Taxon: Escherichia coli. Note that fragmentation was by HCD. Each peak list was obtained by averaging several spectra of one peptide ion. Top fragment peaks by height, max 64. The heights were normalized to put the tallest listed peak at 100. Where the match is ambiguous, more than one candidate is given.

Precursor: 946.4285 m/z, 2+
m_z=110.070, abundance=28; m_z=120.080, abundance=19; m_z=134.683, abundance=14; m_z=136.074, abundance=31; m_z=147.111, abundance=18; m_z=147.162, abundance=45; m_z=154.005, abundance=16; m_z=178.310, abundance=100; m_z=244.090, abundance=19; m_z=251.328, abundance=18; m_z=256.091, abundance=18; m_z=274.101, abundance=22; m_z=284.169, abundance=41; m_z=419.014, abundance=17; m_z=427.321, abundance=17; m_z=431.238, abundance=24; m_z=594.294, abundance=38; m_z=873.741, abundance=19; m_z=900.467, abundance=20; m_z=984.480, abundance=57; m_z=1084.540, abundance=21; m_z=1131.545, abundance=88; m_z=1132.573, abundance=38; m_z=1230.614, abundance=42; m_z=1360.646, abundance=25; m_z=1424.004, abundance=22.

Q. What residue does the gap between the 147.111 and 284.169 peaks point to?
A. The step is 137.058; histidine (H) has residue mass 137.059 and matches it.

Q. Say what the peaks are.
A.
m/z 147.111: y1
m/z 284.169: y2
m/z 431.238: y3
m/z 594.294: y4
m/z 984.480: y8
m/z 1131.545: y9
m/z 1230.614: y10
m/z 274.101: b3
m/z 256.091: b3-H2O
m/z 244.090: internal GEG
m/z 110.070: immonium H
m/z 120.080: immonium F
m/z 136.074: immonium Y

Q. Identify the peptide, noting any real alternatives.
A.
1) SGEGSDEVFGGYLYFHK [firm]